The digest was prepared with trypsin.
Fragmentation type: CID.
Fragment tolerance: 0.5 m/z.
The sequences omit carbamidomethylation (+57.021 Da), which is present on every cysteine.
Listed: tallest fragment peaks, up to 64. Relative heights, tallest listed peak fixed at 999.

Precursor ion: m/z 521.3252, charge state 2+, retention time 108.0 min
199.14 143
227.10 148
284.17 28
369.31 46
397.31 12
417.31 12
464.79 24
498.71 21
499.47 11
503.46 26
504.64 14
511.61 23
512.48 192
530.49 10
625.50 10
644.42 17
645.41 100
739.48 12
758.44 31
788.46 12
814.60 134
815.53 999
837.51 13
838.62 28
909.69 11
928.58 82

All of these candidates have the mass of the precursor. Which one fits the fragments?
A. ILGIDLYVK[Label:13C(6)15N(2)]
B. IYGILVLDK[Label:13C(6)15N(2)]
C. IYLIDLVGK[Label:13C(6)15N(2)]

ILGIDLYVK[Label:13C(6)15N(2)], labeled A. b and y ions that find a matching peak: 13 for A, 2 for B and 3 for C.

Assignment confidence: 99%
Peaks accounted for: 199.14 -> a2; 227.10 -> b2; 284.17 -> b3; 369.31 -> a4; 397.31 -> b4; 417.31 -> y3; 464.79 -> y8^2; 625.50 -> b6; 645.41 -> y5; 758.44 -> y6; 788.46 -> b7; 815.53 -> y7; 928.58 -> y8